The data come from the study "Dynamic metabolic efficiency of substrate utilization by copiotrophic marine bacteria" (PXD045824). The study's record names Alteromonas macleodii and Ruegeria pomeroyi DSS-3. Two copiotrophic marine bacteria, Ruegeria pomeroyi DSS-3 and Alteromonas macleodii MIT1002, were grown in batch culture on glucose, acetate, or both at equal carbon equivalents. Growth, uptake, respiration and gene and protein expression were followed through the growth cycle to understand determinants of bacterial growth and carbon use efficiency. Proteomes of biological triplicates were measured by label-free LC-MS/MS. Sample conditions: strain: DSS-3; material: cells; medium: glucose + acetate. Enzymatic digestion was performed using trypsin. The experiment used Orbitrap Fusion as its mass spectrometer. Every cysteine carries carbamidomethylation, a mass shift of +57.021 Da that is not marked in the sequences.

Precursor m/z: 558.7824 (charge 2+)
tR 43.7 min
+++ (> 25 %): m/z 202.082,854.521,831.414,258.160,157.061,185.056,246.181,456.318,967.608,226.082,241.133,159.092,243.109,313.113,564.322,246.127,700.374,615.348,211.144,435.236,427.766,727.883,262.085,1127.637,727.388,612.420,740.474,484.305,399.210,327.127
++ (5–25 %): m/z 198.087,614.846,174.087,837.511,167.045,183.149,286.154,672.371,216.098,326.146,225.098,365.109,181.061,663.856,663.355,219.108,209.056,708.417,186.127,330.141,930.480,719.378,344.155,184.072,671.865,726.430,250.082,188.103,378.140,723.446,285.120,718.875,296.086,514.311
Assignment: WVMGENRPK
Assignment confidence: near certain
Lower-ranked matches: none
Molecular formula: C49H77N15O13S; Calculated mass: 1115.5546 Da; Mass error: -3.9 ppm; Source protein: Chromosome partition protein Smc (smc, Q5LNH7); Location: 46-54; Species: Ruegeria pomeroyi; Precursor neutral mass: 1115.550 Da; Order taken from the database: G4-E5, N6-K9
Fragment ions:
  831.414 y7
  258.160 a2
  159.092 Imm-W
  700.374 y6
  286.154 b2
  930.480 y8
  514.311 y4
Probably co-isolated: SNQNTCINQRPLVK/3 at m/z 557.96, with b2 202.082, y2 246.181, b3 330.141, y4 456.318, y5 612.420, y6 740.474, y7 854.521, y8 967.608, y9 1127.637